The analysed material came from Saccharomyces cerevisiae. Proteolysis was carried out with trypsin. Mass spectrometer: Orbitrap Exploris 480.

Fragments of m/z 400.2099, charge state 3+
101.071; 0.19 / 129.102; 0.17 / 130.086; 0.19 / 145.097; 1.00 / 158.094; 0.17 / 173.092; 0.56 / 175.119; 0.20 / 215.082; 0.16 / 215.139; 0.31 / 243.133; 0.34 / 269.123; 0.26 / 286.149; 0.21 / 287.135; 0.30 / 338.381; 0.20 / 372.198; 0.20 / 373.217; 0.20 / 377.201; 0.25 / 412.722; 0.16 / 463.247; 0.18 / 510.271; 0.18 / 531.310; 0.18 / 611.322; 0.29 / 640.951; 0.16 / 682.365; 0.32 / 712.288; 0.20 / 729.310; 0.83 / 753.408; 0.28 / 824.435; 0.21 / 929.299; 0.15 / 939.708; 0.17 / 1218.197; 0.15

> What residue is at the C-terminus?
Residue: arginine (R).

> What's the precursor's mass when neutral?
That works out to 1197.608 Da: (m/z − 1.00728) × 3.

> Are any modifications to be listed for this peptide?
None.

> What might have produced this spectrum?
TATTAAATHTPR - 99%

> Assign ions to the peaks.
y1 +R 175.119, y3 +TP 373.217, y4 +H 510.271, y5 +T 611.322, y6 +A 682.365, y7 +A 753.408, y7++ 377.201, y8 +A 824.435, y8++ 412.722, y9++ +T 463.247, b2 +TA 173.092, y1-NH3 158.094, a2 145.097

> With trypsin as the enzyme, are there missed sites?
The peptide contains none.

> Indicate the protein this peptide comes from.
Succinate dehydrogenase [ubiquinone] iron-sulfur subunit, mitochondrial (SDH2, P21801), residues 21 to 32.